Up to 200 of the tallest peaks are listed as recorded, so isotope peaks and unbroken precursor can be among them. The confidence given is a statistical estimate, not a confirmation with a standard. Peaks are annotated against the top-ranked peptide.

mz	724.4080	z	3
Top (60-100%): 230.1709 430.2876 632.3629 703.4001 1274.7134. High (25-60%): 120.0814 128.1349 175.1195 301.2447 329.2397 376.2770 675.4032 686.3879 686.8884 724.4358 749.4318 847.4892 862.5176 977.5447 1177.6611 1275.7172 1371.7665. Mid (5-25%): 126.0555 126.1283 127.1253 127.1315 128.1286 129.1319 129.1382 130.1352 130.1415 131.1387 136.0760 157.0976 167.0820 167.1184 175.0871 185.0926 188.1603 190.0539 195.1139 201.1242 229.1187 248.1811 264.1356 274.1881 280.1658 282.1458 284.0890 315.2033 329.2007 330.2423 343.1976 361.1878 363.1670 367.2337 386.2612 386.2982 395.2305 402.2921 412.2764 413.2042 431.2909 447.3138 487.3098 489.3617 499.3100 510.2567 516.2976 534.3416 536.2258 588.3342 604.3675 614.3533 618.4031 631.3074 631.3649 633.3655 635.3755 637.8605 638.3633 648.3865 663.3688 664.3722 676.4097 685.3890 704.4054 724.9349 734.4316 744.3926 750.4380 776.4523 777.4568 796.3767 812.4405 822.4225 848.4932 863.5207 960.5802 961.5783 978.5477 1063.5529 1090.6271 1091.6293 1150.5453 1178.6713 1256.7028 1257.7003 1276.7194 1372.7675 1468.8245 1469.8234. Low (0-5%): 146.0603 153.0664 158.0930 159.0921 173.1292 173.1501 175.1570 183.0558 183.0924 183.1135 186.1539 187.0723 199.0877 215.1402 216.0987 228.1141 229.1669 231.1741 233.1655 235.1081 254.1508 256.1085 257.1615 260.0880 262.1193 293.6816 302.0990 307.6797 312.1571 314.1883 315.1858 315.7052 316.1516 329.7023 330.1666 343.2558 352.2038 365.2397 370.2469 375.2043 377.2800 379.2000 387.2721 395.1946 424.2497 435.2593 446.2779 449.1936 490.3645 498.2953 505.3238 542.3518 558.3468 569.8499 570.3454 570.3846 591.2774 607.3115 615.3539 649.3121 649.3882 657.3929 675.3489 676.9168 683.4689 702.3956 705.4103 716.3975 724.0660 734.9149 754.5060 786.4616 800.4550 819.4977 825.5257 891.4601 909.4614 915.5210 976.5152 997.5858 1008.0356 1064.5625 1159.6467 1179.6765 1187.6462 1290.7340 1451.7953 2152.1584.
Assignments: imm F = 120.0814; reporter ion = 126.1283; reporter ion = 127.1253; reporter ion = 127.1315; reporter ion = 128.1286; reporter ion = 128.1349; reporter ion = 129.1319; reporter ion = 129.1382; reporter ion = 130.1352; reporter ion = 130.1415; reporter ion = 131.1387; int. PS-CO = 157.0976; y1-NH3 = 158.0930; imm W = 159.0921; int. PS-H2O = 167.0820; int. PP-CO = 167.1184; int. SI-CO = 173.1292; y1 = 175.1195; int. SI-H2O = 183.1135; int. PS = 185.0926; int. PP = 195.1139; int. SI = 201.1242; int. LT = 215.1402; int. TN = 216.0987; int. ID = 229.1187; intact tag = 230.1709; intact tag+i = 231.1741; y2-NH3 = 257.1615; int. NF = 262.1193; int. PPS-H2O = 264.1356; y2 = 274.1881; int. PPS = 282.1458; a1 = 301.2447; int. DLT-H2O = 312.1571; int. SID = 316.1516; b1 = 329.2397; int. DLT = 330.1666; b1+i = 330.2423; int. TNF = 363.1670; y3-NH3 = 370.2469; int. NFL = 375.2043; int. PPPS = 379.2000; y3 = 387.2721; int. PPSI = 395.2305; a2 = 402.2921; b2-H2O = 412.2764; int. PSID = 413.2042; b2 = 430.2876; b2+i = 431.2909; int. PPSID = 510.2567; y4 = 534.3416; a3 = 604.3675; int. PPPSID = 607.3115; b3-H2O = 614.3533; b3-H2O+i = 615.3539; b3 = 632.3629; b3+i = 633.3655; y11²⁺ = 637.8605; y11²⁺+i = 638.3633; y5 = 648.3865; y5+i = 649.3882; a4 = 675.4032; a4+i = 676.4097; b4-H2O = 685.3890; y12²⁺ = 686.3879; y12²⁺+i = 686.8884; b4 = 703.4001; b4+i = 704.4054; b4+2i = 705.4103; y13²⁺ = 734.9149; y6 = 749.4318; y6+i = 750.4380; b5 = 800.4550; y7 = 862.5176; y7+i = 863.5207; y8 = 977.5447; y8+i = 978.5477; y9 = 1090.6271; y9+i = 1091.6293; y10-H2O = 1159.6467; y10 = 1177.6611; y10+i = 1178.6713; y10+2i = 1179.6765; y11-H2O = 1256.7028; y11-H2O+i = 1257.7003; y11 = 1274.7134; y11+i = 1275.7172; y11+2i = 1276.7194; y12 = 1371.7665; y12+i = 1372.7675; y13-NH3 = 1451.7953; y13 = 1468.8245; y13+i = 1469.8234
Candidates:
  [+229.1629]-VTW[+15.9949]APPPSIDLTNFLVR (90%)
Modifications: a TMT 6/10/11-plex tag on the N-terminus and oxidation on W3
Theoretical neutral mass: 2170.1989 Da
Share of listed intensity explained: 71%
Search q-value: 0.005
Organism: Homo sapiens
Observed mass: 2170.202 Da
Residues the ladder does not order: none

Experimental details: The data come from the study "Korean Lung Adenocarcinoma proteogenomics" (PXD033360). The biological source of the sample is Homo sapiens. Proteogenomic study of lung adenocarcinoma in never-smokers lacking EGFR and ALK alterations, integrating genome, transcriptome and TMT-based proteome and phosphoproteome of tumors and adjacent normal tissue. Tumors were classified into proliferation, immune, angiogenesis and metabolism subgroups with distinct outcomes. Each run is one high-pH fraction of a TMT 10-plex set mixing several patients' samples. Sample conditions: material: lung tissue; clinical group: never-smoker lung adenocarcinoma without EGFR or ALK alteration; extract: tryptic peptides, high-pH reversed-phase fraction, global proteome; fraction: 21. Protease: trypsin. Fragmentation by HCD; spectra measured on Q Exactive.